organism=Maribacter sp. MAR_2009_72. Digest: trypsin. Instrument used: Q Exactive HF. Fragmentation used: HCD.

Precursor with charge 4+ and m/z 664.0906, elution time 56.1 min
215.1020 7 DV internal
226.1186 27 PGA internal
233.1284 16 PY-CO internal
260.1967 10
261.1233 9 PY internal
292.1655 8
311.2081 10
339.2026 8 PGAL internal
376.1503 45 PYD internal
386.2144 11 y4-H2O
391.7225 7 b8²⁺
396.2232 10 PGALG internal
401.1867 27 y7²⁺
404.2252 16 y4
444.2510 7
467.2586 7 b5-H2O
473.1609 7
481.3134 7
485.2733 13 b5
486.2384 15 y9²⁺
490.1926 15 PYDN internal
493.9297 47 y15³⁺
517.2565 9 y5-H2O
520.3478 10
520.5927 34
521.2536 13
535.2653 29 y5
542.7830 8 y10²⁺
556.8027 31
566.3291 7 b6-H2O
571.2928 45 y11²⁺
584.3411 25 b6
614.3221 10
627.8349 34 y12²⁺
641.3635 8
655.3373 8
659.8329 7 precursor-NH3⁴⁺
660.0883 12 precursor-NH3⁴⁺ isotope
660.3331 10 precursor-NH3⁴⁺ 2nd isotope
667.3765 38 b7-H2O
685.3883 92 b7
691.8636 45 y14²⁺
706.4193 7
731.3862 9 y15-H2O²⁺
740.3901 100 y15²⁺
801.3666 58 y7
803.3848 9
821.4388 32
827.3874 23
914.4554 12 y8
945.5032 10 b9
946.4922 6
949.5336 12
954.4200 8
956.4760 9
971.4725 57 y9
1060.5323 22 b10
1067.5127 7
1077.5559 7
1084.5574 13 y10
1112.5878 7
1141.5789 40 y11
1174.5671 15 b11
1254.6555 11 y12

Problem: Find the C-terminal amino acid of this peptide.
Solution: Arginine, symbol R.

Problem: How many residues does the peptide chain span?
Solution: 26 amino acid residues.

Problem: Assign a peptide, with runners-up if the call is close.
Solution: AGLKDVTPYDNPGALGLGIHEMGTAR (0.99)

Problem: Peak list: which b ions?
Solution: b5, b6, b7, b8, b9, b10 and b11.

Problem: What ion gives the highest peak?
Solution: Identity of m/z 740.3901: y15²⁺ - the last 15 residues (PGALGLGIHEMGTAR), charge 2+.